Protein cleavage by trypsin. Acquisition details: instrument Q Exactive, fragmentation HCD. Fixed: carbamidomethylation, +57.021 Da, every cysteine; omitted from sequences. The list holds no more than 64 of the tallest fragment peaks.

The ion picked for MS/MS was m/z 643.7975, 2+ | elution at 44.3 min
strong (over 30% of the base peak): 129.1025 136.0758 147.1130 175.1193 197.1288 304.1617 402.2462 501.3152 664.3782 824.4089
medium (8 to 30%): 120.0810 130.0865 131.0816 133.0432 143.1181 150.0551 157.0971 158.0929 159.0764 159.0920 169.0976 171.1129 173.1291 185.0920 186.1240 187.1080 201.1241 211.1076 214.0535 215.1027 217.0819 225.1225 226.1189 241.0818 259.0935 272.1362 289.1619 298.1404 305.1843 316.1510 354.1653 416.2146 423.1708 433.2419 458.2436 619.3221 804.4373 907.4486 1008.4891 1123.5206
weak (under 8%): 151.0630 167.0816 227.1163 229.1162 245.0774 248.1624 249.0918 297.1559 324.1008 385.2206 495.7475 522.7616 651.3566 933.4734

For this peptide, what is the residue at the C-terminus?
The residue is arginine (R).

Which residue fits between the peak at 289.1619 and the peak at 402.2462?
Taking the difference yields 113.0843, in agreement with leucine or isoleucine (L/I), residue mass 113.0841.

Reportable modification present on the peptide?
Yes, the peptide carries oxidation on M4.

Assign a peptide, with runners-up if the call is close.
VDTM(ox)CYVLNR 0.99

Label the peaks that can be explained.
  175.1193 y_1
  289.1619 y_2
  402.2462 y_3
  501.3152 y_4
  664.3782 y_5
  824.4089 y_6
  215.1027 b_2
  316.1510 b_3
  158.0929 y_1-NH3
  272.1362 y_2-NH3
  385.2206 y_3-NH3
  907.4486 y_7-CH4SO
  1008.4891 y_8-CH4SO
  1123.5206 y_9-CH4SO
  298.1404 b_3-H2O
  187.1080 a_2
  423.1708 internal-CYV
  133.0432 C(cam) immonium
  136.0758 Y immonium

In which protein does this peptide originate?
Late competence development protein ComFB (TDE_1406, Q73MV1), residues 39 to 48.

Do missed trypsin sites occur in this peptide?
Count: 0.